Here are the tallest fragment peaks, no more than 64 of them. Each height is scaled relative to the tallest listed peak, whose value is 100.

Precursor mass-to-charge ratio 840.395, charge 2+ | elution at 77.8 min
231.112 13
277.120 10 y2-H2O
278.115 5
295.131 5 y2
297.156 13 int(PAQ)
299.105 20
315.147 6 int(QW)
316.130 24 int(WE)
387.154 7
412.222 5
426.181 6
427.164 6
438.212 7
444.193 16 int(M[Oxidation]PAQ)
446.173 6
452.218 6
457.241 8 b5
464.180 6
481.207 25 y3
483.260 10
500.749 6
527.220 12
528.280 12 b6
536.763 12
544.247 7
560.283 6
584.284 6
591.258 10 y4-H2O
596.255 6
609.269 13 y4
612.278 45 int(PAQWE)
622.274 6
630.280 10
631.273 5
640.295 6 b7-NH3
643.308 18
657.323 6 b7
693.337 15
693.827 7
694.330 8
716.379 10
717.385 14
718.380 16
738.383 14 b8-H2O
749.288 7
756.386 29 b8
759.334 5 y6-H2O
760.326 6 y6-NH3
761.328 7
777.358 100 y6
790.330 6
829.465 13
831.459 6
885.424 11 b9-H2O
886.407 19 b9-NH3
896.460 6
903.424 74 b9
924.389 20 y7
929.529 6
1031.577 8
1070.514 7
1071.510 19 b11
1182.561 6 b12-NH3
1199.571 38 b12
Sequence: IAGTNAEVM[Oxidation]PAQWEF (prob. 0.99)
PTMs: oxidation on M9; Calculated monoisotopic mass: 1678.7661 Da; Matched intensity: 63%; Cleavages seen: 8 of 14; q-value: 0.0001; From protein: Glutamine synthetase (GLUL, P15104); Residues: 190-204; Stretches of unproven order: I1-N5, P10-A11, E14-F15

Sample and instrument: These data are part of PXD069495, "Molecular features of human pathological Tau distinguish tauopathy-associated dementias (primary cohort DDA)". The sample was sourced from Homo sapiens. Experimental condition: material: cerebral cortex; clinical group: Alzheimer disease; extract: sarkosyl-insoluble fraction. The peptides result from digestion with trypsin. These spectra were measured on timsTOF Pro.